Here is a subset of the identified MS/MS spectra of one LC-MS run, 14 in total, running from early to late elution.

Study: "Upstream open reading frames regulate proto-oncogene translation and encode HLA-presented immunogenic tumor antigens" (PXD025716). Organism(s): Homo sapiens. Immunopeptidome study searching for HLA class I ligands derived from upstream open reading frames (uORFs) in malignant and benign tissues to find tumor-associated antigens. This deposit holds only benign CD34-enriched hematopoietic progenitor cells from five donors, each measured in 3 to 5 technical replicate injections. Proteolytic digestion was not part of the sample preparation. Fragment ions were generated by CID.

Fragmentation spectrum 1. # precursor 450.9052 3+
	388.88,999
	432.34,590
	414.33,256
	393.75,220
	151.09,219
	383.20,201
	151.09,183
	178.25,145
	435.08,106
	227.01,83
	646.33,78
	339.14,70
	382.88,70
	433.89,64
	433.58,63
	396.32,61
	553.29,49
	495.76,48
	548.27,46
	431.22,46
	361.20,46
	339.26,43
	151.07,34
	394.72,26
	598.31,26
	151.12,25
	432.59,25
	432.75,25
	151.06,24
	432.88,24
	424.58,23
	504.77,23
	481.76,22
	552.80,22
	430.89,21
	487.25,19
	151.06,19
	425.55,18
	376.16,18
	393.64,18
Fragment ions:
| m/z | ion |
|---|---|
| 361.20 | y2 |
| 646.33 | y4 |
| 548.27 | y8^2+ |
| 495.76 | b8^2+ |
| 487.25 | b8-NH3^2+ |
Interpretation: RVFTNSRERW
Match confidence: probable, 90%
Share of listed intensity explained: 6%
Neutral mass: 1349.694 Da

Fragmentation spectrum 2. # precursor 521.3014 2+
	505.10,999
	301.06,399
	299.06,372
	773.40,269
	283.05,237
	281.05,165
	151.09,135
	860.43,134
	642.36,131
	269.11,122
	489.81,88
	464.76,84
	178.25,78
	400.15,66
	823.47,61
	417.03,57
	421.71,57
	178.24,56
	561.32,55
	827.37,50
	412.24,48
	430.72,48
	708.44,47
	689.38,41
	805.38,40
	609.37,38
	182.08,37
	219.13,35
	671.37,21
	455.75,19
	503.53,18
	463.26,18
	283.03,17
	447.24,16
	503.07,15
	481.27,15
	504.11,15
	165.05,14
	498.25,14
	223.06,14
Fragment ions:
| m/z | ion |
|---|---|
| 219.13 | y2 |
| 561.32 | y5 |
| 689.38 | y6 |
| 481.27 | b4 |
| 609.37 | b5 |
| 708.44 | b6 |
| 823.47 | b7 |
| 412.24 | b7^2+ |
| 455.75 | b8^2+ |
| 671.37 | y6-H2O |
| 463.26 | b4-H2O |
| 447.24 | b8-NH3^2+ |
Interpretation: (pyro)-QIKQKVDSL
Match confidence: probable, 90%
Share of listed intensity explained: 10%
Neutral mass: 1040.588 Da
Likely also present: LTDRGVMSY/2 at m/z 521.26, with y1 182.08, y2 269.11, y3 400.15, b6 642.36, b7 773.40, y7 827.37, b8 860.43

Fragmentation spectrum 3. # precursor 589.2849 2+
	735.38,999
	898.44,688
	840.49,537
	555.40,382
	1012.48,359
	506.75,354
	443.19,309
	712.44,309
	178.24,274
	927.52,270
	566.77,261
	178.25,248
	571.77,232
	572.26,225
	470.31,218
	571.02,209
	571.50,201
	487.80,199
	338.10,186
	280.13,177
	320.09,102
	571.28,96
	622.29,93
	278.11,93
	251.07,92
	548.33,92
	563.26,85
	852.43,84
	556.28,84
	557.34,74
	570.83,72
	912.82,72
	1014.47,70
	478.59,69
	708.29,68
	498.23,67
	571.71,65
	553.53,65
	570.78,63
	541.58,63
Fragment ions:
| m/z | ion |
|---|---|
| 280.13 | y2 |
| 443.19 | y3 |
| 556.28 | y4 |
| 622.29 | b5 |
| 735.38 | b6 |
| 898.44 | b7 |
| 1012.48 | b8 |
| 506.75 | b8^2+ |
| 498.23 | b8-NH3^2+ |
Interpretation: RTSNYIYNF
Match confidence: secure, 99%
Share of listed intensity explained: 38%
Neutral mass: 1176.555 Da

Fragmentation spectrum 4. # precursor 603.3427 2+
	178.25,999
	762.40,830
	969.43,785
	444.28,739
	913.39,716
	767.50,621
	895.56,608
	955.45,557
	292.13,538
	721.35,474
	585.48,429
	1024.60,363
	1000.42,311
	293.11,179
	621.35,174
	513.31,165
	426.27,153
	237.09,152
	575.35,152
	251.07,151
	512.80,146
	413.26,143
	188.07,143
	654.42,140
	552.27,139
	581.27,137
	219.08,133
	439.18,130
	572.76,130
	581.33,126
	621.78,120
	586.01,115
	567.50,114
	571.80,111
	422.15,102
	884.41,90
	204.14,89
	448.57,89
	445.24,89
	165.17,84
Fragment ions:
| m/z | ion |
|---|---|
| 439.18 | y3 |
| 552.27 | y4 |
| 762.40 | y6 |
| 444.28 | b4 |
| 654.42 | b6 |
| 767.50 | b7 |
| 895.56 | b8 |
| 1024.60 | b9 |
| 512.80 | b9^2+ |
| 293.11 | y2-H2O |
| 422.15 | y3-NH3 |
| 426.27 | b4-H2O |
| 581.33 | int PIIQE |
| 513.31 | b9^2+ M+1 |
Interpretation: KTLTPIIQEY
Match confidence: secure, 99%
Share of listed intensity explained: 39%
Neutral mass: 1204.671 Da

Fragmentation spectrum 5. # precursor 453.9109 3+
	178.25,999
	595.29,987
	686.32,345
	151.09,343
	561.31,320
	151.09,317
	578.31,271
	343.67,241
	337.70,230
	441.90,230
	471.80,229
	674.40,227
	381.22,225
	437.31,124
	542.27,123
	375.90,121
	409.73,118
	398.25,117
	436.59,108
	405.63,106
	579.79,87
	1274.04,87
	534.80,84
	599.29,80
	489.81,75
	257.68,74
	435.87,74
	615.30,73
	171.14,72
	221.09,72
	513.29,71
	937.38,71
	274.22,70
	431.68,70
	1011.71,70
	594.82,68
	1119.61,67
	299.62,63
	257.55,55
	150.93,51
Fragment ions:
| m/z | ion |
|---|---|
| 542.27 | y4 |
| 599.29 | y5 |
| 686.32 | y6 |
| 343.67 | y6^2+ |
| 398.25 | b3 |
| 561.31 | b4 |
| 674.40 | b5 |
| 337.70 | b5^2+ |
| 381.22 | b6^2+ |
| 409.73 | b7^2+ |
| 534.80 | b9^2+ |
Interpretation: RQIYLSGLHSW
Match confidence: secure, 99%
Share of listed intensity explained: 29%
Neutral mass: 1358.711 Da

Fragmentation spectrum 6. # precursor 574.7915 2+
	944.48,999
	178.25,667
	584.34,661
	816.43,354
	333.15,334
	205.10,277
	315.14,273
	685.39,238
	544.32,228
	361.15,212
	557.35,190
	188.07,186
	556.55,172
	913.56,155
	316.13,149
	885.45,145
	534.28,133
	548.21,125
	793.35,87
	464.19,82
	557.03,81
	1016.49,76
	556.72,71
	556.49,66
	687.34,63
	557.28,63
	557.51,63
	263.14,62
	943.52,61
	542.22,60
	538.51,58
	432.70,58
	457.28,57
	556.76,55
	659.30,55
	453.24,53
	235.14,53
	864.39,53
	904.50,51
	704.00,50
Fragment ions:
| m/z | ion |
|---|---|
| 205.10 | y1 |
| 333.15 | y2 |
| 464.19 | y3 |
| 793.35 | y6 |
| 584.34 | b5 |
| 685.39 | b6 |
| 816.43 | b7 |
| 944.48 | b8 |
| 315.14 | y2-H2O |
| 316.13 | y2-NH3 |
| 548.21 | y4-NH3 |
| 453.24 | b4-H2O |
| 361.15 | int TMQ |
Interpretation: KVQDITMQW
Match confidence: secure, 99%
Share of listed intensity explained: 56%
Neutral mass: 1147.568 Da

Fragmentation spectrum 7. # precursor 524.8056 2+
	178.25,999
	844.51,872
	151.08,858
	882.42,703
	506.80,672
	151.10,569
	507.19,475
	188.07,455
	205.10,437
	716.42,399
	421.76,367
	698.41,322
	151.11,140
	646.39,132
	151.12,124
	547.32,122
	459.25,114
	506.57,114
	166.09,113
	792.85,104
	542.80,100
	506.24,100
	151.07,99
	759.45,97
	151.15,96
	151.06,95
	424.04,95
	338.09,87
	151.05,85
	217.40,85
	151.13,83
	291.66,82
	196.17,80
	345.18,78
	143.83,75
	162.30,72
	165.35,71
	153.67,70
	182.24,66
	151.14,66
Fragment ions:
| m/z | ion |
|---|---|
| 205.10 | y1 |
| 547.32 | y4 |
| 646.39 | y5 |
| 716.42 | b7 |
| 844.51 | b8 |
| 421.76 | y7-H2O^2+ |
| 698.41 | b7-H2O |
Interpretation: TSTIVTLKW
Match confidence: secure, 98%
Share of listed intensity explained: 27%
Neutral mass: 1047.597 Da

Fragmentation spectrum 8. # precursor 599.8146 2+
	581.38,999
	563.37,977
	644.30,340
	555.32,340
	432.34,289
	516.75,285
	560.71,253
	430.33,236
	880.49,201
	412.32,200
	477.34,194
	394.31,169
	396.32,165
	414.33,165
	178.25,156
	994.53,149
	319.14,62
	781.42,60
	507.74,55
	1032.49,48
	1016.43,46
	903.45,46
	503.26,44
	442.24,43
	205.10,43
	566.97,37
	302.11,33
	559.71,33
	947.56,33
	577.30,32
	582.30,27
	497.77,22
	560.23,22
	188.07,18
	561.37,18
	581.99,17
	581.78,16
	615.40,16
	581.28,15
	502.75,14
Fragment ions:
| m/z | ion |
|---|---|
| 205.10 | y1 |
| 319.14 | y2 |
| 644.30 | y5 |
| 442.24 | b4 |
| 555.32 | b5 |
| 781.42 | b7 |
| 880.49 | b8 |
| 994.53 | b9 |
| 497.77 | b9^2+ |
| 302.11 | y2-NH3 |
Interpretation: RGIDIPEVNW
Match confidence: secure, 99%
Share of listed intensity explained: 22%
Neutral mass: 1197.615 Da

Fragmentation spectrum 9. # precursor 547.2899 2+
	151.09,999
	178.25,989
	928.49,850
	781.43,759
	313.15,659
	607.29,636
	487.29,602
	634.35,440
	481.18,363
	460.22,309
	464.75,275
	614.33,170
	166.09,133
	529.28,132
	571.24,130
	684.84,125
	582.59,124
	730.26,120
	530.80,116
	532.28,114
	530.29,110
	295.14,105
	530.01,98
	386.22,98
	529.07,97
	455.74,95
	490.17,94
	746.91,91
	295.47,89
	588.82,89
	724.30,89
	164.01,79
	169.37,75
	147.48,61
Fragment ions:
| m/z | ion |
|---|---|
| 166.09 | y1 |
| 313.15 | y2 |
| 460.22 | y3 |
| 607.29 | y4 |
| 487.29 | b5 |
| 634.35 | b6 |
| 781.43 | b7 |
| 928.49 | b8 |
| 464.75 | b8^2+ |
| 295.14 | y2-H2O |
| 455.74 | b8-H2O^2+ |
Interpretation: ASKTVFFFF
Match confidence: secure, 99%
Share of listed intensity explained: 52%
Neutral mass: 1092.565 Da

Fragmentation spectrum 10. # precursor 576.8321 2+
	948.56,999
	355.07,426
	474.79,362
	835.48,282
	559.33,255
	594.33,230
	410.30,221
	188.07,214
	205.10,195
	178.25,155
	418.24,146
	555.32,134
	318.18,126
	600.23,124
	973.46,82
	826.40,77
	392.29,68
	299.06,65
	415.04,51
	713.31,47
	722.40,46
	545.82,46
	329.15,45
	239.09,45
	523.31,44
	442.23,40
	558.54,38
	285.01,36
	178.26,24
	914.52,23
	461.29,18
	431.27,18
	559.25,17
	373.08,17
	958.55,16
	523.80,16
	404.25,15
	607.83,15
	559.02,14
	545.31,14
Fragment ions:
| m/z | ion |
|---|---|
| 205.10 | y1 |
| 318.18 | y2 |
| 431.27 | y3 |
| 594.33 | y4 |
| 559.33 | b5 |
| 722.40 | b6 |
| 835.48 | b7 |
| 418.24 | b7^2+ |
| 948.56 | b8 |
| 474.79 | b8^2+ |
Interpretation: RVFGVYLLW
Match confidence: secure, 99%
Share of listed intensity explained: 55%
Neutral mass: 1151.650 Da
Likely also present: YSEGYLLFY/2 at m/z 577.77, with y2 329.15, y3 442.23, y4 555.32, b5 600.23, b6 713.31, b7 826.40, b8 973.46

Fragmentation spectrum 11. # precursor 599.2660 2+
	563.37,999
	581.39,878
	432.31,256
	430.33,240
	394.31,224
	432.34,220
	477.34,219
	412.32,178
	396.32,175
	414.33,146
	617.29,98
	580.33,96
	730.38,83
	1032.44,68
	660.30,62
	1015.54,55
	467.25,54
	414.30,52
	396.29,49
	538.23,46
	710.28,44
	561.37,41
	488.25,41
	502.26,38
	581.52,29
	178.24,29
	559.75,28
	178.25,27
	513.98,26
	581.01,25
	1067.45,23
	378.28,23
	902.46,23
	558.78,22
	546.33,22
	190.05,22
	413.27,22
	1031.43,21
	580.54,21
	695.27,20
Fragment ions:
| m/z | ion |
|---|---|
| 538.23 | y4 |
| 710.28 | y6 |
| 488.25 | b4 |
| 660.30 | b6 |
| 1032.44 | b9 |
Interpretation: ISWTGDGWEF
Match confidence: probable, 90%
Share of listed intensity explained: 6%
Neutral mass: 1196.517 Da
Likely also present: FSDPGLLTALY/2 at m/z 598.81, with y4 467.25, y5 580.33, b6 617.29, b7 730.38, b9 902.46, b10 1015.54

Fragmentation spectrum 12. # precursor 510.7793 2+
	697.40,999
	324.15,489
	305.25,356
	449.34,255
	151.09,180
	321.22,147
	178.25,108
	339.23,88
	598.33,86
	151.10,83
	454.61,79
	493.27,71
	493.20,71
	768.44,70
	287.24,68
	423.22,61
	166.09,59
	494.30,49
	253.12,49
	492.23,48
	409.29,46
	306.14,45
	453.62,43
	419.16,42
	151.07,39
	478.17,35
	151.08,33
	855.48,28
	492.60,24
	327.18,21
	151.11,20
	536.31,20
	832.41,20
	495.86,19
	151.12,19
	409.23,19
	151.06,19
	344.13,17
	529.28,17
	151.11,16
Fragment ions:
| m/z | ion |
|---|---|
| 166.09 | y1 |
| 253.12 | y2 |
| 324.15 | y3 |
| 423.22 | y4 |
| 536.31 | y5 |
| 598.33 | b5 |
| 697.40 | b6 |
| 768.44 | b7 |
| 855.48 | b8 |
| 306.14 | y3-H2O |
Interpretation: AVWQLVASF
Match confidence: secure, 99%
Share of listed intensity explained: 48%
Neutral mass: 1019.544 Da

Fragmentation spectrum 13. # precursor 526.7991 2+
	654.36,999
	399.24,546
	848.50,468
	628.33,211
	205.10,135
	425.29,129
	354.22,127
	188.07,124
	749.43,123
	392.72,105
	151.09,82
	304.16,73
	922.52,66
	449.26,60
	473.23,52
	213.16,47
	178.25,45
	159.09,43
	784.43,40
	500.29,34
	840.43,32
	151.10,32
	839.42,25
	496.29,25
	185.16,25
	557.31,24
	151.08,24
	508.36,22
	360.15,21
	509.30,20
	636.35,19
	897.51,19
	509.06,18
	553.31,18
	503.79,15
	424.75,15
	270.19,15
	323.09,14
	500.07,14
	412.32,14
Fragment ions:
| m/z | ion |
|---|---|
| 205.10 | y1 |
| 304.16 | y2 |
| 500.29 | y4 |
| 557.31 | y5 |
| 654.36 | y6 |
| 840.43 | y7 |
| 213.16 | b2 |
| 399.24 | b3 |
| 496.29 | b4 |
| 553.31 | b5 |
| 749.43 | b7 |
| 848.50 | b8 |
| 185.16 | a2 |
| 159.09 | imm(W) |
Interpretation: IVWPGPVVW
Match confidence: secure, 99%
Share of listed intensity explained: 66%
Neutral mass: 1051.584 Da

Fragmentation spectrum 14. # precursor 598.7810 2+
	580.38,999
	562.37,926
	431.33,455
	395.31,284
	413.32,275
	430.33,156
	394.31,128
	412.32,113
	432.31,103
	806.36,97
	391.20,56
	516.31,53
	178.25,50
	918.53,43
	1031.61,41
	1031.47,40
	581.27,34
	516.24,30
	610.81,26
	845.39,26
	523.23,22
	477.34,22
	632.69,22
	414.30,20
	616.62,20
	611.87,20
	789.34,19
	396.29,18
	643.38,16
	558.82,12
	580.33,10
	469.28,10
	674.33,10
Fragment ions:
| m/z | ion |
|---|---|
| 523.23 | y4 |
| 806.36 | y6 |
| 391.20 | b3 |
| 674.33 | b5 |
| 845.39 | b7 |
| 1031.47 | b8 |
| 789.34 | y6-NH3 |
Interpretation: QVYPWGNWF
Match confidence: probable, 90%
Share of listed intensity explained: 6%
Neutral mass: 1195.547 Da